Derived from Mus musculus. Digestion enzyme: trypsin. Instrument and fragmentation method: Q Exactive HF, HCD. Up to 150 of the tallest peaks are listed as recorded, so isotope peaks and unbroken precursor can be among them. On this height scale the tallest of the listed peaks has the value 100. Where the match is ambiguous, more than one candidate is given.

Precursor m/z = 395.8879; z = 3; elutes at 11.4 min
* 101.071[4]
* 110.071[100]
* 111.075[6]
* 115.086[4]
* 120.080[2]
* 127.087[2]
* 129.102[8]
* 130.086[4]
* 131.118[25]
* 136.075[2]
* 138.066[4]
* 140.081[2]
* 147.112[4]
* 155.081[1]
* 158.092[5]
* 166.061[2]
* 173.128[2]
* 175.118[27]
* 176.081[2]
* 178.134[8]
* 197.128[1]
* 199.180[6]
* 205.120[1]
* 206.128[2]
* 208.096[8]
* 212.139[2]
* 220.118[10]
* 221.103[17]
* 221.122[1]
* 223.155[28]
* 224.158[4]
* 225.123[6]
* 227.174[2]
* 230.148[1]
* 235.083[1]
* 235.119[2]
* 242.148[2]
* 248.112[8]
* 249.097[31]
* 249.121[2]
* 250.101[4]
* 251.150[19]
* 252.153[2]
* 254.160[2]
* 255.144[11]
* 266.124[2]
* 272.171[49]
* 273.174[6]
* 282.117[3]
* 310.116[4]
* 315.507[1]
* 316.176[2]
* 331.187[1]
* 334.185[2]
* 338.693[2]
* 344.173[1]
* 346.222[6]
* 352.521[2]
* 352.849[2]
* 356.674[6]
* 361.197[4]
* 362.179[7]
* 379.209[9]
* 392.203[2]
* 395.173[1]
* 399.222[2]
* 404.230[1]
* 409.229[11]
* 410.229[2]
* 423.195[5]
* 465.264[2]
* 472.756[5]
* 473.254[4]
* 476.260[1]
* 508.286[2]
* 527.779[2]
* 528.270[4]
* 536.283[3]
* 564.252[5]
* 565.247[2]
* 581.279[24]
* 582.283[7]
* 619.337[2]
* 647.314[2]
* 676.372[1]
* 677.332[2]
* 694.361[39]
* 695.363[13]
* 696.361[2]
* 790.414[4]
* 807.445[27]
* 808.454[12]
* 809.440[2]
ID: LQHLLD[Carbamidomethyl]HPR, probability 90%
Mods: carbamidomethylation on D6; Formula: C52H84N18O14; Theoretical neutral mass: 1184.6414 Da; Organism: Mus musculus; Measured neutral mass: 1184.642 Da; Order not fixed by the main ion series: L1-Q2
Peaks accounted for:
imm H: 110.07
y2: 272.17
y5: 694.36
HL-CO internal: 223.16
y6: 807.45
y1: 175.12
y4: 581.28
HL internal: 251.15
y5 isotope: 695.36
y6 isotope: 808.45
y2-NH3: 255.14
y3: 409.23
b3: 379.21
b3-NH3: 362.18
y4 isotope: 582.28
imm H isotope: 111.08
b2-NH3: 225.12
y2 isotope: 273.17
LL-CO internal: 199.18
y7^2+: 472.76
y1-NH3: 158.09
y4-NH3: 564.25
LD[Carbamidomethyl]H internal: 423.20
y7^2+ isotope: 473.25
HL-CO internal isotope: 224.16
imm Q: 101.07
b3-H2O: 361.20
D[Carbamidomethyl]H internal: 310.12
y8-NH3^2+: 528.27
y6-NH3: 790.41
HLLD[Carbamidomethyl] internal: 536.28
D[Carbamidomethyl]H-CO internal: 282.12
y3 isotope: 410.23
y8-H2O^2+: 527.78
y3-NH3: 392.20
HP internal: 235.12
y5-NH3: 677.33
HL internal isotope: 252.15
y2-H2O: 254.16
b2: 242.15
QH internal: 266.12
y5 2nd isotope: 696.36
LLD[Carbamidomethyl] internal: 399.22
LL internal: 227.17
y7^3+: 315.51
y3^2+: 205.12
y6^2+: 404.23